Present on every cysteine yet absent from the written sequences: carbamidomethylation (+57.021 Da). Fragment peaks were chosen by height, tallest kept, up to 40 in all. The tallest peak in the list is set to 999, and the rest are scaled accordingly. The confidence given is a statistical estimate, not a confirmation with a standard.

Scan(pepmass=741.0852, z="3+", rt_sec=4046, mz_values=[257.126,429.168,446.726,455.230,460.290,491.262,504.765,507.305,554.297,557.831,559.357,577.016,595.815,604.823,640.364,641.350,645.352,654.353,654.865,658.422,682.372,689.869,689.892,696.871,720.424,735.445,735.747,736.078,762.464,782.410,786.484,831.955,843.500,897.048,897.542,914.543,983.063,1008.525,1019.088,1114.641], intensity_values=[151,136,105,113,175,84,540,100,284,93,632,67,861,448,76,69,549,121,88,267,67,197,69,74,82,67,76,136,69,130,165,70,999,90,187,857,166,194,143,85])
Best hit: NAAGDPQRVVVTVAGQVVTLAR
Conf.: near certain, 99%
Modified residues: none; Formula: C95H165N31O30; Calculated monoisotopic mass: 2220.2339 Da; Precursor mass error: -0.0 ppm; Explained intensity: 86%; From protein: Fc gamma binding protein (FCGBP, A0AAA9SGY6); Taxon: Bos taurus; Measured neutral mass: 2220.234 Da; Residues the ladder does not order: N1-A3, G4-D5, P6-V9, T19-R22
Matched peaks: 460.29 = y4+; 559.36 = y5+; 658.42 = y6+; 786.48 = y7+; 843.50 = y8+; 914.54 = y9+; 507.31 = y10++; 1114.64 = y11+; 557.83 = y11++; 897.05 = y17++; 983.06 = y19++; 257.13 = b3+; 429.17 = b5+; 455.23 = b9++; 1008.53 = b10+; 504.77 = b10++; 554.30 = b11++; 604.82 = b12++; 654.35 = b13++; 689.87 = b14++; 782.41 = b16++; 831.96 = b17++; 595.82 = b12-H2O++; 645.35 = b13-H2O++; 897.54 = y17++ M+1

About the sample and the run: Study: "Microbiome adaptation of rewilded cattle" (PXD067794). The biological source of the sample is Bos taurus. Experimental condition: material: feces; setting: rewilded free-ranging herd, forest and coastal foraging; extract: microbial cell protein, in-gel tryptic digest. enzyme=trypsin. Recorded on timsTOF Pro.